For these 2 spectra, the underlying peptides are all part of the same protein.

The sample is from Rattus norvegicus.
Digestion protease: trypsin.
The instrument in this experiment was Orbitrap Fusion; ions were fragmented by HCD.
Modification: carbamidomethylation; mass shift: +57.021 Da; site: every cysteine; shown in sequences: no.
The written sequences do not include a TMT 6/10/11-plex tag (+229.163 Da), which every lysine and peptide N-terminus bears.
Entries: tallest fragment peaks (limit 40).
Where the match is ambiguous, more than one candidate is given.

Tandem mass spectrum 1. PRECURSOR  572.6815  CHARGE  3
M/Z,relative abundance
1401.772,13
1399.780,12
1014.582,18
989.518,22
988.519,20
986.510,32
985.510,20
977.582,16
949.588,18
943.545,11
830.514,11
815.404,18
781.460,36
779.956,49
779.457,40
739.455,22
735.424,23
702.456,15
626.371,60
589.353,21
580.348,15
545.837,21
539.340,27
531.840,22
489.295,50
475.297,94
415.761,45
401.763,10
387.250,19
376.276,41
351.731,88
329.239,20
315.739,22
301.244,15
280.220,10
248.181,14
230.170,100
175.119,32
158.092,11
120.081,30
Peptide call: KDAGFLSYK (99%)
Ions assigned: imm. F (120.081), intact tag (230.170), b2^2+ (351.731), y1 (376.276), b3^2+ (387.250), b4^2+ (415.761), b5^2+ (489.295), y2 (539.340), b6^2+ (545.837), b7-18^2+ (580.348), b7^2+ (589.353), y3 (626.371), b2 (702.456), y4 (739.455), b4 (830.514), y6 (943.545), a5 (949.588), b5 (977.582), y7 (1014.582)

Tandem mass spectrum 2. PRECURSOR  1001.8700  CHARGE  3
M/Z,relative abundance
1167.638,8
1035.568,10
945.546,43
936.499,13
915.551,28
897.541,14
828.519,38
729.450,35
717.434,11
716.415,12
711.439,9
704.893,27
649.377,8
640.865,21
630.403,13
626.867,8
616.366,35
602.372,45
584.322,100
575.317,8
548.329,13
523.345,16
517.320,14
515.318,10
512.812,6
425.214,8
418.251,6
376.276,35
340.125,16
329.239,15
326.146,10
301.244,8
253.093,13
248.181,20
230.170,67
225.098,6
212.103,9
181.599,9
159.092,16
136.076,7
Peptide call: VWTIVSHDLQMQTTVVGYNPEK (99%)
Ions assigned: imm. Y (136.076), imm. W (159.092), int NP (212.103), int SH (225.098), intact tag (230.170), int HD (253.093), a1 (301.244), b1 (329.239), int SHD (340.125), y1 (376.276), b2 (515.318), b8-18^2+ (575.317), b8^2+ (584.322), y3 (602.372), b3 (616.366), b9^2+ (640.865), b10^2+ (704.893), b4-18 (711.439), y4 (716.415), b4 (729.450), b5 (828.519), b6-18 (897.541), b6 (915.551), y6 (936.499), y7 (1035.568), b8 (1167.638)
Another precursor seems to contribute: STVLSLDWHPNNVLLAAGSCDFK (3+, m/z 1001.53): b2 (418.251), b3 (517.320), y2 (523.345), b4 (630.403), b5 (717.434), b7 (945.546)

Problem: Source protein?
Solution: Contactin associated protein 2 (Cntnap2, A0A8I6GH02).

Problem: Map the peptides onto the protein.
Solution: VWTIVSHDLQMQTTVVGYNPEK (636-657), KDAGFLSYK (754-762).

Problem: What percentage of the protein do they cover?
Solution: Coverage = 31/1332 residues = 2%.